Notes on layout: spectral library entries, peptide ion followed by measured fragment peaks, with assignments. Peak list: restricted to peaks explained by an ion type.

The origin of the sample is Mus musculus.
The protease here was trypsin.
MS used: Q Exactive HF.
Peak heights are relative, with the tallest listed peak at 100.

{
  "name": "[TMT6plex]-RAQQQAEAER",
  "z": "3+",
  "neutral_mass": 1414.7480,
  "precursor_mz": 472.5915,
  "mz_array": [101.072, 102.056, 112.088, 157.109, 158.093, 173.092, 175.119, 183.077, 193.640, 200.103, 201.088, 230.171, 272.123, 284.675, 287.135, 293.188, 304.162, 357.217, 358.172, 375.199, 412.733, 421.246, 440.283, 448.251, 456.765, 457.309, 466.915, 486.232, 504.242, 512.775, 521.287, 556.804, 568.342, 575.280, 585.368, 685.325, 686.310, 696.400, 703.339, 713.427, 814.374, 831.399, 959.450, 1030.494, 1041.568],
  "intensity_array": [32, 36, 22, 3, 30, 10, 100, 8, 11, 9, 23, 19, 3, 4, 10, 12, 10, 15, 9, 48, 3, 46, 40, 3, 24, 26, 8, 13, 34, 3, 56, 10, 42, 49, 9, 3, 19, 16, 18, 3, 4, 9, 4, 8, 7],
  "ann": ["imm. Q", "imm. E", "imm. R-NH3", "y1-H2O", "y1-NH3", "internal AE-CO", "y1", "internal AE-H2O", "b1++", "internal AQ", "internal AE", "whole tag", "internal AEA", "b3-NH3++", "y2-NH3", "b3++", "y2", "b4++", "y3-NH3", "y3", "b5-NH3++", "b5++", "b2-NH3", "b6-NH3++", "b6++", "b2", "precursor-NH3+++", "y4-H2O", "y4", "b7-NH3++", "b7++", "b8++", "b3-NH3", "y5", "b3", "y6-H2O", "y6-NH3", "b4-NH3", "y6", "b4", "y7-NH3", "y7", "y8", "y9", "b7"]
}
How sure: confident, 99%

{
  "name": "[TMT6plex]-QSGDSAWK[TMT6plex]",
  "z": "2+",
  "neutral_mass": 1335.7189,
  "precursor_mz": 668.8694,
  "mz_array": [159.092, 230.171, 330.234, 358.230, 376.277, 417.266, 445.261, 474.288, 502.283, 545.328, 562.357, 617.311, 633.393, 659.862, 660.360, 676.348, 704.344, 720.427, 747.386, 757.369, 775.381, 835.458, 892.471, 933.465, 961.466, 979.505],
  "intensity_array": [5, 100, 21, 28, 34, 3, 8, 1, 4, 4, 24, 38, 9, 2, 2, 5, 16, 25, 13, 2, 19, 4, 6, 7, 7, 16],
  "ann": ["imm. W", "whole tag", "a1", "b1", "y1", "a2", "b2", "a3", "b3", "y2-NH3", "y2", "b4", "y3", "precursor-H2O++", "precursor-NH3++", "a5", "b5", "y4", "a6", "b6-H2O", "b6", "y5", "y6", "a7", "b7", "y7"]
}
How sure: confident, 99%